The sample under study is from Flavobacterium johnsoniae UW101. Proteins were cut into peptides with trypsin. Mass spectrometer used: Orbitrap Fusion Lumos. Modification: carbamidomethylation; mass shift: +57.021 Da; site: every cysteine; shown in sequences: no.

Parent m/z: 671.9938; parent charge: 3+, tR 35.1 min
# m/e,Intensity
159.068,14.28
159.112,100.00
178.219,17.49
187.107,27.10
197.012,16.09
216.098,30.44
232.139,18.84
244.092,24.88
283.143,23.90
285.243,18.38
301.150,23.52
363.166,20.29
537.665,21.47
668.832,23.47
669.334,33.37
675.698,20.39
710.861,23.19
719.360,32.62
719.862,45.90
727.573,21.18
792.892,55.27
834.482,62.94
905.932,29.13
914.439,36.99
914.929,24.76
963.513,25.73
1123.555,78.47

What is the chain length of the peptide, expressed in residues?
Peptide length = 17 residues.

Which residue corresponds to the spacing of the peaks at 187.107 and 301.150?
The separation is 114.043, consistent with asparagine (N) at residue mass 114.043.

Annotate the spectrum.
[(159.112, "a(2)"), (1123.555, "y(9)"), (834.482, "y(7)"), (792.892, "y(13)++"), (719.862, "y(12)++ isotope"), (914.439, "y(15)++"), (669.334, "y(11)++ isotope"), (719.360, "y(12)++"), (216.098, "int. TN"), (187.107, "b(2)"), (244.092, "int. NE"), (283.143, "b(3)-H2O"), (301.150, "b(3)"), (668.832, "y(11)++"), (363.166, "int. FTN")]

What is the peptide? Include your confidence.
1) SVNEFTNVCEPLKGYTR: confident

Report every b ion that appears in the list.
b2 and b3.

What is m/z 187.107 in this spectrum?
The peak at m/z 187.107 belongs to b(2), i.e. the first 2 residues (SV), charge 1+.

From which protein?
Beta-N-acetylglucosaminidase-like protein Glycoside hydrolase family 20 (Fjoh_4556, A5FB64), residues 540 to 556.

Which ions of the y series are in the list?
y7, y9, y11, y12, y13 and y15.